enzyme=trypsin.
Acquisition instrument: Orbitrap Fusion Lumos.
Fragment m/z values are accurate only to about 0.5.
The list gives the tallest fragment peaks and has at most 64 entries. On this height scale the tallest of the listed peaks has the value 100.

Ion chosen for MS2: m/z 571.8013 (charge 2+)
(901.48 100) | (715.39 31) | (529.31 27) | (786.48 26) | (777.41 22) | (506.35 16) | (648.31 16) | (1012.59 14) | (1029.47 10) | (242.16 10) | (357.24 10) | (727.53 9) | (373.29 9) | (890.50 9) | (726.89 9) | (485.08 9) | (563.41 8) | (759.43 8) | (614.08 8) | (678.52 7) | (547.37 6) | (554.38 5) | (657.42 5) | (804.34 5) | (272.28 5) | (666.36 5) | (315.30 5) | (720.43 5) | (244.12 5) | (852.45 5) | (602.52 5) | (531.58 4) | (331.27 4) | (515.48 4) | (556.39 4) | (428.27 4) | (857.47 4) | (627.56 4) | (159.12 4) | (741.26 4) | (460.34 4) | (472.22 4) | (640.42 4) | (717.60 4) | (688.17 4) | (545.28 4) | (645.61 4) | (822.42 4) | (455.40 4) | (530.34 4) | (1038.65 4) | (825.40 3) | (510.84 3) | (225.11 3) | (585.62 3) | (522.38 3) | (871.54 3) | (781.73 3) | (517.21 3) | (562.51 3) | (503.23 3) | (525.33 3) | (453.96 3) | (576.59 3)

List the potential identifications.
IQDAWGVTPR (prob. 99%)

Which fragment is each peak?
{"y2+": 272.28, "y3+": 373.29, "y4+": 472.22, "y5+": 529.31, "y6+": 715.39, "y7+": 786.48, "y8+": 901.48, "y9+": 1029.47, "b2+": 242.16, "b3+": 357.24, "b4+": 428.27, "b8+": 871.54, "y9-NH3+": 1012.59, "y9-H2O++": 506.35, "b2-NH3+": 225.11, "imm. W": 159.12, "y5+ M+1": 530.34}

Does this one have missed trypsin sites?
Zero missed sites.

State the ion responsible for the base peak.
At m/z 901.48 the ion is y8+, which denotes the last 8 residues (DAWGVTPR), charge 1+.

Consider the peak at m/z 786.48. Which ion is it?
The ion at m/z 786.48 is y7+, corresponding to the last 7 residues (AWGVTPR), charge 1+.

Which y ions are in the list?
y2, y3, y4, y5, y6, y7, y8 and y9.